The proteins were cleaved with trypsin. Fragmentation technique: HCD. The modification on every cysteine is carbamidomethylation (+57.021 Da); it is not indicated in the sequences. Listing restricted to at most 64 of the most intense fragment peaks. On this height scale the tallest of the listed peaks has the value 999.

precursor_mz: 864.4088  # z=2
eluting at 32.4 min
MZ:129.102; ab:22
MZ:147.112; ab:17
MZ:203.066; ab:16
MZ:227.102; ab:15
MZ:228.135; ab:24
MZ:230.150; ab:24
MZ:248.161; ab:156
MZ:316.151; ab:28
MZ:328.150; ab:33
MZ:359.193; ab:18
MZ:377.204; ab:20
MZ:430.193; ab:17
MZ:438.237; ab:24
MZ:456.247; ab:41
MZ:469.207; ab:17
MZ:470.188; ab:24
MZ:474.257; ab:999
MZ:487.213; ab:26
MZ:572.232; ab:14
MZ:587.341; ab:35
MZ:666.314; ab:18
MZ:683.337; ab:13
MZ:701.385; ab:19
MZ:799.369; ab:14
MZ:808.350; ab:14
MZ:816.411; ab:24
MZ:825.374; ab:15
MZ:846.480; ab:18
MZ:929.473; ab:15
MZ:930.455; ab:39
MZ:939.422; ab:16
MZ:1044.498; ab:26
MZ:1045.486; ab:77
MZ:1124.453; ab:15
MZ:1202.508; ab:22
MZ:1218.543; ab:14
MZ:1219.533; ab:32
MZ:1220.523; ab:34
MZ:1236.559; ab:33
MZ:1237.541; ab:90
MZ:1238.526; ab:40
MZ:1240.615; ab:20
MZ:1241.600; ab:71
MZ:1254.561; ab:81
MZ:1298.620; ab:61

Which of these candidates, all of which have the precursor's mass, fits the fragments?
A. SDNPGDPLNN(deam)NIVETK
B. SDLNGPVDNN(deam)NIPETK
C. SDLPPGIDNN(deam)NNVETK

Candidate B.

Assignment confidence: 0.90
Also possible: SDLNGPVDN(deam)NNIPETK (prob. 0.10)
Matched peaks (top candidate): [(129.102, "y(1)-H2O"), (147.112, "y(1)"), (203.066, "b(2)"), (227.102, "int PE"), (228.135, "int LN"), (230.150, "y(2)-H2O"), (248.161, "y(2)"), (316.151, "b(3)"), (328.150, "int PET"), (359.193, "y(3)-H2O"), (377.204, "y(3)"), (430.193, "b(4)"), (456.247, "y(4)-H2O"), (469.207, "b(5)-H2O"), (470.188, "b(5)-NH3"), (474.257, "y(4)"), (487.213, "b(5)"), (587.341, "y(5)"), (666.314, "b(7)-NH3"), (683.337, "b(7)"), (701.385, "y(6)"), (816.411, "y(7)"), (930.455, "y(8)"), (1045.486, "y(9)"), (1124.453, "b(11)-NH3"), (1236.559, "b(12)-H2O"), (1237.541, "b(12)-NH3"), (1241.600, "y(11)"), (1254.561, "b(12)"), (1298.620, "y(12)")]